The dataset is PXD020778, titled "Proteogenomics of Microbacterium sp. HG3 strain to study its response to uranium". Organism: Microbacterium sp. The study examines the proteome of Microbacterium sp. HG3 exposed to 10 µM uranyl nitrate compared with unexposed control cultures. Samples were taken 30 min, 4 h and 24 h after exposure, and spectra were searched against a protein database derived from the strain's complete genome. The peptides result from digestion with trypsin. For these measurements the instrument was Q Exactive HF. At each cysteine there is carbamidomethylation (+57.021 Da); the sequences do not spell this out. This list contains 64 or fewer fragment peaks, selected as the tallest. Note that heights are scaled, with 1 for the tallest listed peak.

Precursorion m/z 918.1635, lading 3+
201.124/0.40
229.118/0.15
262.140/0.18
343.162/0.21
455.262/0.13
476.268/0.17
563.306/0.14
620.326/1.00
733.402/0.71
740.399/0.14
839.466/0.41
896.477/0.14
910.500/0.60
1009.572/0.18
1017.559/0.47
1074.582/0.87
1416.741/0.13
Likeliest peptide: ALIGGQAEVAVVDINDLGGNILGSTLDK, probable, 90%
Modified residues: none; Molecular formula: C119H202N32O42; Theoretical neutral mass: 2751.4654 Da; Precursor error: +1.2 ppm; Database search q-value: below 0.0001; Precursor neutral mass: 2751.469 Da; Order not shown by the fragments: A1-E8, V12-I14, N15-L17, G19-I21, T25-L26, D27-K28
Explained peaks:
m/z 201.124: int EV-CO
m/z 229.118: int EV
m/z 262.140: y2+
m/z 343.162: int DIN
m/z 476.268: y4+
m/z 563.306: y5+
m/z 620.326: y6+
m/z 733.402: y7+
m/z 740.399: b8+
m/z 839.466: b9+
m/z 910.500: b10+
m/z 1009.572: b11+
m/z 1017.559: y10+
m/z 1074.582: y11+
m/z 1416.741: y14+